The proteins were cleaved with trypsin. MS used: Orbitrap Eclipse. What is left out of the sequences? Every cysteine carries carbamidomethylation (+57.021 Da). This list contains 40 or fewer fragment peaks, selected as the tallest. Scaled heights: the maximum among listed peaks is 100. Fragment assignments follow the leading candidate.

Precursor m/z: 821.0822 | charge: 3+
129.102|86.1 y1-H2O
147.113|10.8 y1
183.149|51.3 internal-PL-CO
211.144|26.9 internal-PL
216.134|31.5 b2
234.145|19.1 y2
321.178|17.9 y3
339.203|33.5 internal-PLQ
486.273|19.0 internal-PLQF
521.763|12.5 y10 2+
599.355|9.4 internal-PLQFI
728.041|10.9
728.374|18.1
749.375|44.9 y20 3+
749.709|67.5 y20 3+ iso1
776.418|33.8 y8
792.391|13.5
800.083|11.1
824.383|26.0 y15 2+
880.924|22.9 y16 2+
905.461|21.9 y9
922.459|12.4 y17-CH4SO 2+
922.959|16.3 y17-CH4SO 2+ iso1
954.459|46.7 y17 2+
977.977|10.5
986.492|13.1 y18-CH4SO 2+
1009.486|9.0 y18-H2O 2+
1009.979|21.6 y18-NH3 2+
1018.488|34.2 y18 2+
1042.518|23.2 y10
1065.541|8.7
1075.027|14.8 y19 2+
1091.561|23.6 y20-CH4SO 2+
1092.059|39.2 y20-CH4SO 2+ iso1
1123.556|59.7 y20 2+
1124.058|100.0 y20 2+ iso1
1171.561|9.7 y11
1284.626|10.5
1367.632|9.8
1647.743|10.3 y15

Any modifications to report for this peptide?
Yes: oxidation on M10.

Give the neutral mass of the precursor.
2460.225 Da, from (m/z − 1.00728) × 3.

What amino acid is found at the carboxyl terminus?
Lysine [K].

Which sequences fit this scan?
1) SKPLQFISEM[+15.9949]LEHEGPTSLSSK | very strong